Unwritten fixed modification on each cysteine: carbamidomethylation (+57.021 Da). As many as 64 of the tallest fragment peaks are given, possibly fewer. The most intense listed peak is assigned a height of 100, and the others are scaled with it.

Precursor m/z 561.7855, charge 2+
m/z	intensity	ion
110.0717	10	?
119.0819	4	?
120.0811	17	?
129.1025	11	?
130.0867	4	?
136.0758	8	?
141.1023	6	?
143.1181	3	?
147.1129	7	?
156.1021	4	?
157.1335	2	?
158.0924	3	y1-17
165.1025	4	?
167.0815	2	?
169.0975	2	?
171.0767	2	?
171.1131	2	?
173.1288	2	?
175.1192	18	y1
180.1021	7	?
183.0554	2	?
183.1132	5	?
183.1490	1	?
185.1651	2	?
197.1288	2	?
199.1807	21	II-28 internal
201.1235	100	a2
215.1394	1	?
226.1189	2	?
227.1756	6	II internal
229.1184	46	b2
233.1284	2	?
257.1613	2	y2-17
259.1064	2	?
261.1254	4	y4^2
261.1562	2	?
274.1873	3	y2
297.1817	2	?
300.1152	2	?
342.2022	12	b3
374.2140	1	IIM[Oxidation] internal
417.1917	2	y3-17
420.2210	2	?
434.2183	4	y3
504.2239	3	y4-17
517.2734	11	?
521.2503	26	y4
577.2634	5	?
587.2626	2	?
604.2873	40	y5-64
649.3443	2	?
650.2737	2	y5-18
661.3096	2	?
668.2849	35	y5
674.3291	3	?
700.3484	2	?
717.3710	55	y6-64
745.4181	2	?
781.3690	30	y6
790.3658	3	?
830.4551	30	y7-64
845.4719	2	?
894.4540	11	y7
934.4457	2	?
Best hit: DIIIM[Oxidation]SCVR
Estimated confidence: confident
Formula: C46H83N13O15S2 | Calculated monoisotopic mass: 1121.5573 Da | Mass error: -0.8 ppm | Share of listed intensity explained: 74%

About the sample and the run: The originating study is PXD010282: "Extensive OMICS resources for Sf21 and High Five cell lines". The study covers Spodoptera frugiperda and Trichoplusia ni. The sample: strain: Sf21; material: cells; extract: tryptic peptides, high pH reversed-phase prefractionated; method: MaxQuant Andromeda peak list, HCD FTMS. Proteolysis was carried out with trypsin. Fragments with a clear isotope pattern were recalculated as singly charged ions.